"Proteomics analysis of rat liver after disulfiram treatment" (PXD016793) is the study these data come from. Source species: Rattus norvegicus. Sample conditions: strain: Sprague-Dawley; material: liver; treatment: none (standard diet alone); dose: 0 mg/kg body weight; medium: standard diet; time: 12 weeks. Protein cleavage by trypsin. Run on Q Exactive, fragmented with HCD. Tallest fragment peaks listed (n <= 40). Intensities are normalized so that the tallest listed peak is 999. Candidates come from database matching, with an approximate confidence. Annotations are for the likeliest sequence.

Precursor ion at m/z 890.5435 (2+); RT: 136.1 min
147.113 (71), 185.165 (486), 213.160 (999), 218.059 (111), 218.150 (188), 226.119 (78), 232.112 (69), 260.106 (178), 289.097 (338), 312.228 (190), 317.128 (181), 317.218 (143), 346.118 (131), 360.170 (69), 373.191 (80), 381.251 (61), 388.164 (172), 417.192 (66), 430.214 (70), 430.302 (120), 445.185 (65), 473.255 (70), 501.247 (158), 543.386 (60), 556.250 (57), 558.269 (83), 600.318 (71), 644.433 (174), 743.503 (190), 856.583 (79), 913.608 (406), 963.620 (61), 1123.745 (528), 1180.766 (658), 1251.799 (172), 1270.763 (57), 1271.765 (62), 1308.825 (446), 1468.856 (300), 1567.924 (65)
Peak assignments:
y1 147.113
y2 218.150
y3 317.218
y4 430.302
y5 543.386
y6 644.433
y7 743.503
y8 856.583
y9 913.608
y11 1123.745
y12 1180.766
y13 1251.799
y14 1308.825
y15 1468.856
y16 1567.924
b2 213.160
b3 312.228
b6 600.318
a2 185.165
C[Carbamidomethyl]G internal 218.059
AGP internal 226.119
VC[Carbamidomethyl]-CO internal 232.112
VC[Carbamidomethyl] internal 260.106
C[Carbamidomethyl]GA internal 289.097
VC[Carbamidomethyl]G internal 317.128
C[Carbamidomethyl]GAG internal 346.118
LVC[Carbamidomethyl] internal 373.191
PIGI internal 381.251
VC[Carbamidomethyl]GA internal 388.164
LVC[Carbamidomethyl]G internal 430.214
Top hit: VLVC[Carbamidomethyl]GAGPIGIVTLLVAK
Assignment confidence: firm
Modifications: carbamidomethylation on C4
Precursor mass error: +1.8 ppm
Intensity explained: 90%
Bonds covered: 15 of 17